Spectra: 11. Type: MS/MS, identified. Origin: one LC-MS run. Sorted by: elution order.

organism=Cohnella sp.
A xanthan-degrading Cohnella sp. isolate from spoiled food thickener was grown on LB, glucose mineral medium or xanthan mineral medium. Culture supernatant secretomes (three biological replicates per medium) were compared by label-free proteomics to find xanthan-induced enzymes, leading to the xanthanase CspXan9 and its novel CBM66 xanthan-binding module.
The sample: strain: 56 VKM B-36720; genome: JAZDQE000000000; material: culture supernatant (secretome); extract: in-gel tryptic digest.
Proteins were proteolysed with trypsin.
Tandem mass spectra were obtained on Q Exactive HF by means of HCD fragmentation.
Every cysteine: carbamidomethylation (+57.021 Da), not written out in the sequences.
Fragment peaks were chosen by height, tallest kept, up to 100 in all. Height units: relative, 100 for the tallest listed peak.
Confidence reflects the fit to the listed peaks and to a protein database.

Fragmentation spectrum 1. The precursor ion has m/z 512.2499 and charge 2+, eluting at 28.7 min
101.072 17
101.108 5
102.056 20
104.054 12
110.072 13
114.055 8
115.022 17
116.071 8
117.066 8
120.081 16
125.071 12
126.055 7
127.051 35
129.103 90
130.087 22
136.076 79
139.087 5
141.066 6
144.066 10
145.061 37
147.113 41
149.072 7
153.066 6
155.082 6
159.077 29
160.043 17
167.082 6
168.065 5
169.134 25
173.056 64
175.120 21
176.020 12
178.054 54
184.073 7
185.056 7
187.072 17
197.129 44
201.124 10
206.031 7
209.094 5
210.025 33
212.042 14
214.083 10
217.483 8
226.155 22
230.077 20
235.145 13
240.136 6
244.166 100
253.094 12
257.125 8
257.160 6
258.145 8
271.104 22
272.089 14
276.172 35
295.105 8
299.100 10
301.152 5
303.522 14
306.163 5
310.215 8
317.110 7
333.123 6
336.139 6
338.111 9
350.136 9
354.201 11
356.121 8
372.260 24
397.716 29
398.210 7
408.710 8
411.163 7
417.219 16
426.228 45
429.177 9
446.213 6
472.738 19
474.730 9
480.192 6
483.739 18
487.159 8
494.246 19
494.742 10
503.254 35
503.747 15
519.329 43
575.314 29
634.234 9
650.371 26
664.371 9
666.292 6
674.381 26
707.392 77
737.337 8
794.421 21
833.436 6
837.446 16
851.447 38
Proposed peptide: GDGSGMFKPK (confidence 99%)
Modifications: none | Intensity explained: 47% | Cleavages seen: 9 of 9
Fragment matches:
- K immonium, 101.108
- M immonium, 104.054
- F immonium, 120.081
- y1-H2O, 129.103
- y1-NH3, 130.087
- a2, 145.061
- y1, 147.113
- b2, 173.056
- y2-H2O, 226.155
- b3, 230.077
- y2, 244.166
- FK internal, 276.172
- b4-H2O, 299.100
- b4, 317.110
- GSGM internal, 333.123
- GMF internal, 336.139
- y6(2+), 354.201
- b5-H2O, 356.121
- y3, 372.260
- y7(2+), 397.716
- y8-H2O(2+), 417.219
- y8(2+), 426.228
- y9-H2O(2+), 474.730
- y9(2+), 483.739
- b6-H2O, 487.159
- y4, 519.329
- b7-H2O, 634.234
- y5, 650.371
- y6, 707.392
- y7, 794.421
- y8-H2O, 833.436
- y8, 851.447

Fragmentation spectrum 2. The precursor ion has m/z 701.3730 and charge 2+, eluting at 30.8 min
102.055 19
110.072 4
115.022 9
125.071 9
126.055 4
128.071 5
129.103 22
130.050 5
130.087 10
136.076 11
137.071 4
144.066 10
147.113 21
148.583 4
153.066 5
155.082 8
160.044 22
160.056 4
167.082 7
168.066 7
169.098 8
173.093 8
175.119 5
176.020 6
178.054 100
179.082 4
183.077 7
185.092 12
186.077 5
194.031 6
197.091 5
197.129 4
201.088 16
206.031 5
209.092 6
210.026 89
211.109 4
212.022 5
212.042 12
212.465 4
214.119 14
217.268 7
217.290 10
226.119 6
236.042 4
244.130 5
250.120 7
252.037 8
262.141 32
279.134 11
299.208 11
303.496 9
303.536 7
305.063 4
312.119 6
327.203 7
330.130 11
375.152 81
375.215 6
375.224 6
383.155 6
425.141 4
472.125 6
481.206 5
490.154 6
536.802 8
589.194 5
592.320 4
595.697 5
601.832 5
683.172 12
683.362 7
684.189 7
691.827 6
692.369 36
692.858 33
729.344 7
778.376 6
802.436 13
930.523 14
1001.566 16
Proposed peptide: EAEAAKENALIDK (confidence 90%)
Modifications: none | Intensity explained: 31% | Cleavages seen: 9 of 12
Fragment matches:
- a1, 102.055
- y1-H2O, 129.103
- y1-NH3, 130.087
- y1, 147.113
- a2, 173.093
- b2-H2O, 183.077
- b2, 201.088
- y2-H2O, 244.130
- y2, 262.141
- b3-H2O, 312.119
- b3, 330.130
- y3, 375.224
- b4-H2O, 383.155
- y10(2+), 536.802
- y11-H2O(2+), 592.320
- precursor-H2O(2+), 692.369
- precursor-NH3(2+), 692.858
- b7, 729.344
- y7, 802.436
- y8, 930.523
- y9, 1001.566

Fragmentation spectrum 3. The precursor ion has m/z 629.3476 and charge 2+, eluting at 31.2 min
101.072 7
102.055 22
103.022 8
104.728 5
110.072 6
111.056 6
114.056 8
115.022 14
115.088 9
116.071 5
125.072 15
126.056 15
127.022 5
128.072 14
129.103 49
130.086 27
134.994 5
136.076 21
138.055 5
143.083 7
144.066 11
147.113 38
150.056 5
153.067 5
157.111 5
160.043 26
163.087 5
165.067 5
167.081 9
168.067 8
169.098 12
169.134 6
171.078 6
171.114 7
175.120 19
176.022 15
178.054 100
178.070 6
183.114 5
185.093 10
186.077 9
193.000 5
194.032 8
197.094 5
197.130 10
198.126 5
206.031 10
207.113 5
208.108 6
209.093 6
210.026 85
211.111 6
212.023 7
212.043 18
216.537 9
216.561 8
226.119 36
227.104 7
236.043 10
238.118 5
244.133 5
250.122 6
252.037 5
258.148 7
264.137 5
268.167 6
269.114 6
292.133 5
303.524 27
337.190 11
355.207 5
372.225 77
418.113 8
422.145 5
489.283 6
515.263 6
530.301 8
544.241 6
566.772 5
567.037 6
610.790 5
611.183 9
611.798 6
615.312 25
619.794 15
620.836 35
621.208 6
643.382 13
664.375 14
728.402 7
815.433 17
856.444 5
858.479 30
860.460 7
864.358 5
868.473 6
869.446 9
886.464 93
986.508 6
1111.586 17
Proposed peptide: RIETDLSAPQK (confidence 98%)
Modifications: none | Intensity explained: 36% | Cleavages seen: 5 of 10
Fragment matches:
- Q immonium, 101.072
- E immonium, 102.055
- y1-H2O, 129.103
- y1-NH3, 130.086
- y1, 147.113
- y2-NH3, 258.148
- y3-NH3, 355.207
- y3, 372.225
- y5, 530.301
- b5, 615.312
- precursor-NH3(2+), 620.836
- y6, 643.382
- b6, 728.402
- b7, 815.433
- a8, 858.479
- b8-H2O, 868.473
- b8-NH3, 869.446
- b8, 886.464
- b10, 1111.586

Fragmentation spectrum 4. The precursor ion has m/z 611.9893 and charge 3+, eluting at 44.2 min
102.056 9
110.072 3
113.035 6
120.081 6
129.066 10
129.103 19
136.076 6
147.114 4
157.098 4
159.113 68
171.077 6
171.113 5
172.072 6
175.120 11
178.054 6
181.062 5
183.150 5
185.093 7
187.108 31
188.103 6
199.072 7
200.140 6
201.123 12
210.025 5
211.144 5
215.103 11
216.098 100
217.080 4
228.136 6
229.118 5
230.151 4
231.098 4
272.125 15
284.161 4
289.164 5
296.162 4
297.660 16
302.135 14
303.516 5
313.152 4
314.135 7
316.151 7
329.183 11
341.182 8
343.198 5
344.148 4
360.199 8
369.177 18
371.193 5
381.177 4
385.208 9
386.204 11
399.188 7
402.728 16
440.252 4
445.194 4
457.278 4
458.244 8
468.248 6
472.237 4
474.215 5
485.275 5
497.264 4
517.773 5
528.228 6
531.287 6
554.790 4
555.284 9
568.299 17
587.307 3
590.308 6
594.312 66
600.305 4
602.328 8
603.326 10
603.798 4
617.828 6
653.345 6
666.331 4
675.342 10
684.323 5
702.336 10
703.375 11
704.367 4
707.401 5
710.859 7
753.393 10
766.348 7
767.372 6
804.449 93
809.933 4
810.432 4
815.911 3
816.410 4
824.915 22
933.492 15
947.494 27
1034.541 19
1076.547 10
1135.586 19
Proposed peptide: TNLGVDVTTEPLPHANR (confidence 99%)
Modifications: none | Intensity explained: 62% | Cleavages seen: 15 of 16
Fragment matches:
- E immonium, 102.056
- H immonium, 110.072
- GV-CO internal, 129.103
- GV internal, 157.098
- LG internal, 171.113
- y1, 175.120
- PL-CO internal, 183.150
- VD-CO internal, 187.108
- a2, 188.103
- b2-NH3, 199.072
- NL-CO internal, 200.140
- VT internal, 201.123
- PL internal, 211.144
- VD internal, 215.103
- b2, 216.098
- NL internal, 228.136
- TE internal, 231.098
- GVD internal, 272.125
- y2, 289.164
- y5(2+), 297.660
- DVT internal, 316.151
- b3, 329.183
- y3, 360.199
- b4-NH3, 369.177
- GVDV internal, 371.193
- LGVD internal, 385.208
- b4, 386.204
- y7(2+), 402.728
- a5, 457.278
- y8-H2O(2+), 458.244
- b5-NH3, 468.248
- b5, 485.275
- y4, 497.264
- y9(2+), 517.773
- y10(2+), 568.299
- y5, 594.312
- b6, 600.305
- y11(2+), 617.828
- y12(2+), 675.342
- y6, 707.401
- y14(2+), 753.393
- y7, 804.449
- y15(2+), 809.933
- y15(2+) M+1, 810.432
- y8, 933.492
- y9, 1034.541
- y10, 1135.586

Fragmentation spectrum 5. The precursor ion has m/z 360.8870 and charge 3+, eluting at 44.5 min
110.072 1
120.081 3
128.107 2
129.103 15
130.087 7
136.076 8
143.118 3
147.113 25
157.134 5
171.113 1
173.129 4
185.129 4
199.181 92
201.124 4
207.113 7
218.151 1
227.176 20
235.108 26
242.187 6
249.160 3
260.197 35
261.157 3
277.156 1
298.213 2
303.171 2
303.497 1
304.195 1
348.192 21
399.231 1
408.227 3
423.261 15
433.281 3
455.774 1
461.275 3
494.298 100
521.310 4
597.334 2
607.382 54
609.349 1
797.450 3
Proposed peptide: VAISLHLEAK (confidence 90%)
Modifications: none | Intensity explained: 13% | Cleavages seen: 5 of 9
Fragment matches:
- H immonium, 110.072
- y1-H2O, 129.103
- y1-NH3, 130.087
- a2, 143.118
- y1, 147.113
- b2, 171.113
- y2-NH3, 201.124
- y2, 218.151
- y7(2+), 399.231
- y8(2+), 455.774
- y5, 597.334
- y7, 797.450

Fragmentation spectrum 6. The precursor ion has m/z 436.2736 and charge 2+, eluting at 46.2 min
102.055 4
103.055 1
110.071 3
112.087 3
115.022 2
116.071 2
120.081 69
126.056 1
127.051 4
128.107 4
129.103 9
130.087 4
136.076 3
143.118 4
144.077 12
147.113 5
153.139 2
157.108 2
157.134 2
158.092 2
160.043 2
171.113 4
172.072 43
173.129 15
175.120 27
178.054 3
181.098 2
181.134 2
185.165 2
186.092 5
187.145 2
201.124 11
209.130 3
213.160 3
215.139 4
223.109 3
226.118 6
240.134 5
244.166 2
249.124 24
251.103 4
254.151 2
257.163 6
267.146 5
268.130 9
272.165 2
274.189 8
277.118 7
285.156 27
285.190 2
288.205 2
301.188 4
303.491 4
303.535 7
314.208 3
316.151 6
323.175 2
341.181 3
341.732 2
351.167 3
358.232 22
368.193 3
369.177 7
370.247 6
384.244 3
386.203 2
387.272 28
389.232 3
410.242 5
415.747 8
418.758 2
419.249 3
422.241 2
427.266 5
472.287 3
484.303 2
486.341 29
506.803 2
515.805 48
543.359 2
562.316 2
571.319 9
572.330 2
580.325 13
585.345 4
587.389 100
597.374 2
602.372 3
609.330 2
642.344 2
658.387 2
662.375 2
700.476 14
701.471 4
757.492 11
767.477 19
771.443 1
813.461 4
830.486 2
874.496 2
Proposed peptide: NGLTVLVR (confidence 99%)
Modifications: none | Intensity explained: 50% | Cleavages seen: 7 of 7
Fragment matches:
- R-NH3 immonium, 112.087
- GL-CO internal, 143.118
- a2, 144.077
- y1-H2O, 157.108
- y1-NH3, 158.092
- GL internal, 171.113
- b2, 172.072
- TV-CO internal, 173.129
- y1, 175.120
- VL-CO internal, 185.165
- LT-CO internal, 187.145
- TV internal, 201.124
- VL internal, 213.160
- LT internal, 215.139
- a3, 257.163
- b3-H2O, 267.146
- b3-NH3, 268.130
- y2, 274.189
- b3, 285.156
- y5-H2O(2+), 285.190
- LTV internal, 314.208
- y6-H2O(2+), 341.732
- b4-H2O, 368.193
- b4-NH3, 369.177
- y3-NH3, 370.247
- b4, 386.203
- y3, 387.272
- precursor-H2O(2+), 427.266
- y4, 486.341
- y5, 587.389
- y6, 700.476
- y7, 757.492

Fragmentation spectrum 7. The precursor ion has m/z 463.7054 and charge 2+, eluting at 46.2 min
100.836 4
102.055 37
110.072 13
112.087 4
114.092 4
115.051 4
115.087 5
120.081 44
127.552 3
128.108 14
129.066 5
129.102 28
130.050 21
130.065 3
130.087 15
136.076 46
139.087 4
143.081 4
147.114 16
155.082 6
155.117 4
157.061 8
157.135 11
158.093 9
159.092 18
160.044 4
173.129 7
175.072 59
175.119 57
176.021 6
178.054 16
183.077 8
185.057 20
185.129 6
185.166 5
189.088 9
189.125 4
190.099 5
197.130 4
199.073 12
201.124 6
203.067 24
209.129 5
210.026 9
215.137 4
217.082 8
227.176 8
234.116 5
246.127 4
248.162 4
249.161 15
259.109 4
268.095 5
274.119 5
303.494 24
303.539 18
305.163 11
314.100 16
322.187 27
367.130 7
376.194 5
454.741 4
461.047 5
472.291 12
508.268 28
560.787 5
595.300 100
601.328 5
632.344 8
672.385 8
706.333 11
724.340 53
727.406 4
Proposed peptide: SDESWFR (confidence 98%)
Modifications: none | Intensity explained: 55% | Cleavages seen: 5 of 6
Fragment matches:
- E immonium, 102.055
- R-NH3 immonium, 112.087
- F immonium, 120.081
- y1-NH3, 158.093
- W immonium, 159.092
- a2, 175.072
- y1, 175.119
- b2-H2O, 185.057
- ES-CO internal, 189.088
- ES-H2O internal, 199.073
- b2, 203.067
- ES internal, 217.082
- SW-CO internal, 246.127
- SW internal, 274.119
- y2-NH3, 305.163
- b3-H2O, 314.100
- y2, 322.187
- y3, 508.268
- y4, 595.300
- y5-H2O, 706.333
- y5, 724.340

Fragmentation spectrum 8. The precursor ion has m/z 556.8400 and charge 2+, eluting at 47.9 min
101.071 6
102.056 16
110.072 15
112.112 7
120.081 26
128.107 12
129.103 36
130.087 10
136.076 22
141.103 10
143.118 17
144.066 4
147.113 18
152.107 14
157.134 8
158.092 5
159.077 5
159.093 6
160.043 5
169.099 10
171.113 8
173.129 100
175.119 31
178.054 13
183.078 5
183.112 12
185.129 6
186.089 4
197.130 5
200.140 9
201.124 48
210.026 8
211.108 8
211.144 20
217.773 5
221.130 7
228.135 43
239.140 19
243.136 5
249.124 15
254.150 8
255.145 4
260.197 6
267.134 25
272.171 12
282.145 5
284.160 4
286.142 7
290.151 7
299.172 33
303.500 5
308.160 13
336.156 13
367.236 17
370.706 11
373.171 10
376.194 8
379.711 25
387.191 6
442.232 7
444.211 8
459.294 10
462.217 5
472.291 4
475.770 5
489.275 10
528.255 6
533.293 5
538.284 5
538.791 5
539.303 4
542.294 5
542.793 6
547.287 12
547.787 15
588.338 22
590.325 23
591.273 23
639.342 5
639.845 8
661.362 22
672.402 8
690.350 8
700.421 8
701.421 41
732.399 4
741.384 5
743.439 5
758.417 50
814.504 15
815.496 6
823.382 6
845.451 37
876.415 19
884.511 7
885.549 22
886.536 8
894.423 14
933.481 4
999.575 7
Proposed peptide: LNALIEAQIK (confidence 99%)
Modifications: none | Intensity explained: 23% | Cleavages seen: 8 of 9
Fragment matches:
- Q immonium, 101.071
- E immonium, 102.056
- y1-H2O, 129.103
- y1-NH3, 130.087
- y1, 147.113
- a2, 200.140
- b2-NH3, 211.108
- b2, 228.135
- y2, 260.197
- b3-NH3, 282.145
- b3, 299.172
- y4, 459.294
- y5, 588.338
- y6, 701.421
- y7, 814.504
- y8, 885.549
- y9, 999.575

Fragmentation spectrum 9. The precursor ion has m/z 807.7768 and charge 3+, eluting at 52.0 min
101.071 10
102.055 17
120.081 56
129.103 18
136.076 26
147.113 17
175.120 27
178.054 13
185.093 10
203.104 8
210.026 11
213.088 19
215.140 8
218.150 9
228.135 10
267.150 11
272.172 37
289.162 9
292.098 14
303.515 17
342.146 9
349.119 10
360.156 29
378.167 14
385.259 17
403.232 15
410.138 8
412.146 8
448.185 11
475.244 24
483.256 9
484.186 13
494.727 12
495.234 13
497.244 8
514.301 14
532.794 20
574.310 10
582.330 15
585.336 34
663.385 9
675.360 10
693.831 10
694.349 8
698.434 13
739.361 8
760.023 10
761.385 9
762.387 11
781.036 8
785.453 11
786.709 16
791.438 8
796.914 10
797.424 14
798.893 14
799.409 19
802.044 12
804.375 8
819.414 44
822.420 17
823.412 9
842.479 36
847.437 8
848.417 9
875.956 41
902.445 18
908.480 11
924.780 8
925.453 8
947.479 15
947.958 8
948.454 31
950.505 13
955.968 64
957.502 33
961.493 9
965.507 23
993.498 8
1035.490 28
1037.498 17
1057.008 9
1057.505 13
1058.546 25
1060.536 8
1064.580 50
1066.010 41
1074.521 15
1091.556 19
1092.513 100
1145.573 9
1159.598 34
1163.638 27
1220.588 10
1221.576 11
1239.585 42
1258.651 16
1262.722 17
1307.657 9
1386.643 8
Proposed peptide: VIQEHSTLGVVVTTDGSIAEIPR (confidence 99%)
Modifications: none | Intensity explained: 29% | Cleavages seen: 15 of 22
Fragment matches:
- Q immonium, 101.071
- E immonium, 102.055
- y1, 175.120
- y2, 272.172
- y3, 385.259
- b9(2+), 483.256
- y4, 514.301
- b10(2+), 532.794
- b11(2+), 582.330
- y5, 585.336
- b6, 694.349
- y7, 785.453
- y8, 842.479
- b8, 908.480
- b9-H2O, 947.479
- y9, 957.502
- b9, 965.507
- y10, 1058.546
- b10, 1064.580
- y11, 1159.598
- b11, 1163.638
- y12, 1258.651
- b12, 1262.722

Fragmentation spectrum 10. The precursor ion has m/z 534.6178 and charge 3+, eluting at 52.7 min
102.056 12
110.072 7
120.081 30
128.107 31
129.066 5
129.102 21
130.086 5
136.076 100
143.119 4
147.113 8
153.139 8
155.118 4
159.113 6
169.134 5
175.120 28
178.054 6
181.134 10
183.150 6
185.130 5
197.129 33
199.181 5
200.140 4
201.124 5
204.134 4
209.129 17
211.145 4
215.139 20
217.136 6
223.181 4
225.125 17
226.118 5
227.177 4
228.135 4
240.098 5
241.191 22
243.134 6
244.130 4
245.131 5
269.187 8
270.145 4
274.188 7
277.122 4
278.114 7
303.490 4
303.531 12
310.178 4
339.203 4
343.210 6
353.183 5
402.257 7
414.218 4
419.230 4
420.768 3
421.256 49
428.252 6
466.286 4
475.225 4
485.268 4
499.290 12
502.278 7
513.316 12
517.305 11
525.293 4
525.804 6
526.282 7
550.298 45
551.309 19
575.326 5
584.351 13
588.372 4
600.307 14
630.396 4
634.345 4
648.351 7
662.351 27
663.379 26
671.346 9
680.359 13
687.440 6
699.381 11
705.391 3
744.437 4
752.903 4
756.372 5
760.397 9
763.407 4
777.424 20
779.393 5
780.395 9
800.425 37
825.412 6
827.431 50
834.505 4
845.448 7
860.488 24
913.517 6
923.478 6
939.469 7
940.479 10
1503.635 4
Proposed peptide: DKLAAYYNLEFVR (confidence 99%)
Modifications: none | Intensity explained: 38% | Cleavages seen: 10 of 12
Fragment matches:
- E immonium, 102.056
- F immonium, 120.081
- Y immonium, 136.076
- y1, 175.120
- b2-H2O, 226.118
- b2, 244.130
- y2, 274.188
- b3-H2O, 339.203
- LAAY internal, 419.230
- y3, 421.256
- b4, 428.252
- b5, 499.290
- y4, 550.298
- b6, 662.351
- y5, 663.379
- y11-NH3(2+), 671.346
- y6-NH3, 760.397
- y6, 777.424
- b7, 825.412
- y7-NH3, 923.478
- b8, 939.469
- y7, 940.479

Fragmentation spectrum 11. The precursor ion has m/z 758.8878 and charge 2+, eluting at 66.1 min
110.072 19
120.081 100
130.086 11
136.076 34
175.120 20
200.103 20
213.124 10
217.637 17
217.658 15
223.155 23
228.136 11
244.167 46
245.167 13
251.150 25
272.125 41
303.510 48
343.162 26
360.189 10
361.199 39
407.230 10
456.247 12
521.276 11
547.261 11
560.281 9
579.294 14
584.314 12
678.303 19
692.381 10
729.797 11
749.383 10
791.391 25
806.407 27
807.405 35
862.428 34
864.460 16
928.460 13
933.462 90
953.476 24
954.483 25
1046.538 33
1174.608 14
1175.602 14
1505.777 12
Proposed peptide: DGVAQIAAIMADWR (confidence 99%)
Modifications: none | Intensity explained: 43% | Cleavages seen: 10 of 13
Fragment matches:
- y1, 175.120
- GVA internal, 228.136
- b3, 272.125
- b4, 343.162
- y2, 361.199
- y4, 547.261
- y10-NH3(2+), 579.294
- y5, 678.303
- y6, 791.391
- y7, 862.428
- y8, 933.462
- b10-NH3, 953.476
- b10-NH3 M+1, 954.483
- y9, 1046.538
- y10, 1174.608
- y10 M+1, 1175.602